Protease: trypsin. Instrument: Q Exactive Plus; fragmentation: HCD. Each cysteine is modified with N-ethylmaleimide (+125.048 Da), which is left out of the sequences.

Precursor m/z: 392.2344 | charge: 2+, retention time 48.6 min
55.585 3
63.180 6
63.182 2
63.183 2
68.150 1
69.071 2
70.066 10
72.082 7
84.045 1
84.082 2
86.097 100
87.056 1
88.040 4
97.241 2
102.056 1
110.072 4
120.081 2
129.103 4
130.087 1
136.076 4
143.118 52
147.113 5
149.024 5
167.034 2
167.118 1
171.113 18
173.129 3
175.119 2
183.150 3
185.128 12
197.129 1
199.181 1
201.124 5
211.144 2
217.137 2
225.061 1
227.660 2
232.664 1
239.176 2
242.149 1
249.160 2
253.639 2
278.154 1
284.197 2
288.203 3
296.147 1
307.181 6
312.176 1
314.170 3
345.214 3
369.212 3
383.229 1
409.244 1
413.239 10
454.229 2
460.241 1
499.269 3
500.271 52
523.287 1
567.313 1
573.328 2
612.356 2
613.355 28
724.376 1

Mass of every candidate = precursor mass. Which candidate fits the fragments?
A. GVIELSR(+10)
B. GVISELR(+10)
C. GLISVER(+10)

C. Number of matched b and y ions: 1 for A, 1 for B and 8 for C.

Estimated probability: 0.98
Labelled peaks: 86.097: L/I immonium, 500.271: y4, 143.118: a2, 613.355: y5, 171.113: b2, 185.128: y1, 413.239: y3, 72.082: V immonium, 307.181: y5 2+, 201.124: internal IS, 314.170: y2, 173.129: internal IS-CO, 284.197: b3, 383.229: precursor-H2O 2+, 84.045: E-H2O immonium, 167.118: y1-H2O, 102.056: E immonium